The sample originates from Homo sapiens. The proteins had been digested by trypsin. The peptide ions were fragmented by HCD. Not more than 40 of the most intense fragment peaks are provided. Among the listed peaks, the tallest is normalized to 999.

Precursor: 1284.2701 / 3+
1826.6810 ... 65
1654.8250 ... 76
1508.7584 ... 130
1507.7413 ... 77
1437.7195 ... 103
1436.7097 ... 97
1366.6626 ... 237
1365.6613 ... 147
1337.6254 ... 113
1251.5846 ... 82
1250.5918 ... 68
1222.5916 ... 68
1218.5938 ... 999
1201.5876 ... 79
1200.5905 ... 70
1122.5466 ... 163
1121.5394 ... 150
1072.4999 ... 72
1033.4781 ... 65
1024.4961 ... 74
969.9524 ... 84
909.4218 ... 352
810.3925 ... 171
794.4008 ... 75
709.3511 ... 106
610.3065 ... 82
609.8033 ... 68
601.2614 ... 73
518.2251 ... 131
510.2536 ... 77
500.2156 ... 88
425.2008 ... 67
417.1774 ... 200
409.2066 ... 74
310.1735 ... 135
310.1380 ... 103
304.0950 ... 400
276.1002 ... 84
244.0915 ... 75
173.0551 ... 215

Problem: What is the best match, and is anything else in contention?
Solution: (carb)-EMLTTQAERFSKEEVDQMFAAFPPDVTGNLDYK
Match confidence: 99%

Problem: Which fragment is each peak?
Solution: 173.0551 = b1; 244.0915 = internal DQ; 276.1002 = a2; 304.0950 = b2; 310.1380 = internal PPD; 310.1735 = y2; 409.2066 = internal PPDV; 417.1774 = b3; 425.2008 = y3; 500.2156 = b4-H2O; 510.2536 = internal PPDVT; 518.2251 = b4; 601.2614 = b5-H2O; 609.8033 = y11²⁺; 610.3065 = y11²⁺ 13C; 709.3511 = y6; 810.3925 = y7; 1024.4961 = y9; 1033.4781 = b17²⁺; 1121.5394 = y10; 1122.5466 = y10 13C; 1200.5905 = y11-H2O; 1201.5876 = y11-NH3; 1218.5938 = y11; 1222.5916 = a10; 1250.5918 = b10; 1251.5846 = b10 13C; 1337.6254 = b11; 1365.6613 = y12; 1366.6626 = y12 13C; 1436.7097 = y13; 1437.7195 = y13 13C; 1507.7413 = y14; 1654.8250 = y15

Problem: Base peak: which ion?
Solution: Ion: y11. m/z: 1218.5938. Corresponds to the last 11 residues (PPDVTGNLDYK), charge 1+.

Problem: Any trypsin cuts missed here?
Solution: Yes, 2; the enzyme did not cut after R9 and K12.